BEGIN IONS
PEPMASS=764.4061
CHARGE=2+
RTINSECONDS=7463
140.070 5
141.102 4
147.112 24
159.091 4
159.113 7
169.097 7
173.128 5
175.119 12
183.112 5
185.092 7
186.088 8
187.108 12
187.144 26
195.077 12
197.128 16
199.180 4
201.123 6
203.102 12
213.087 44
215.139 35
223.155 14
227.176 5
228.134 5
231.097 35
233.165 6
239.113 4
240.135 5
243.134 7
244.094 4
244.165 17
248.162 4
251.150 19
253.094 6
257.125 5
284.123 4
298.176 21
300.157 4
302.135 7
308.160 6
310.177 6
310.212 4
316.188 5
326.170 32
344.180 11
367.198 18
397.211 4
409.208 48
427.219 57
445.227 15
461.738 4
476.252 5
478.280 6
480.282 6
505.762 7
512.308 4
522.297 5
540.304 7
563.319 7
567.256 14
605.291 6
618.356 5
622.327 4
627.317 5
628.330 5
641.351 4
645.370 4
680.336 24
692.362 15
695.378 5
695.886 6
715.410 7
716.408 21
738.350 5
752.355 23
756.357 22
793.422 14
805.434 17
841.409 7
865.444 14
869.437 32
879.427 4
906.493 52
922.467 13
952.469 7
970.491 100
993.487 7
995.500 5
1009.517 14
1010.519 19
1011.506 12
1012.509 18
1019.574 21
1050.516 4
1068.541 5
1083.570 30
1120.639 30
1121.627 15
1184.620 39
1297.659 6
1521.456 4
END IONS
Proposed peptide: ETITITLEM[+15.9949]LGYK, probability 99%
Calculated mass: 1526.7902 Da; Share of listed intensity explained: 45%; Backbone bonds with an ion: 11 of 12; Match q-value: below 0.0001; Source protein: Thioesterase (B9G79_03845, A0A1Z3N5K9); Taxon: Bdellovibrio bacteriovorus; Measured neutral mass: 1526.798 Da
Assigned peaks: 970.491: y8+ | 427.219: b4-H2O+ | 906.493: y8-CH4SO+ | 213.087: b2-H2O+ | 1184.620: y10+ | 231.097: b2+ | 869.437: y7+ | 326.170: b3-H2O+ | 1083.570: y9+ | 147.112: y1+ | 756.357: y6+ | 1019.574: y9-CH4SO+ | 367.198: y3+ | 692.362: y6-CH4SO+ | 445.227: b4+ | 203.102: a2+ | 344.180: b3+ | 540.304: b5-H2O+ | 563.319: y5-CH4SO+ | 952.469: y8-H2O+ | 310.177: y2+ | 480.282: y4+ | 738.350: y6-H2O+ | 627.317: y5+ | 316.188: a3+ | 641.351: b6-H2O+

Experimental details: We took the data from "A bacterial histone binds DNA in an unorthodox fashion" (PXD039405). Sample details: organism: Bdellovibrio bacteriovorus; material: cells; extract: whole cell extract; method: Q Exactive, HCD, 120 min gradient. Protein digestion was performed with trypsin. For these spectra the fragmentation method was HCD.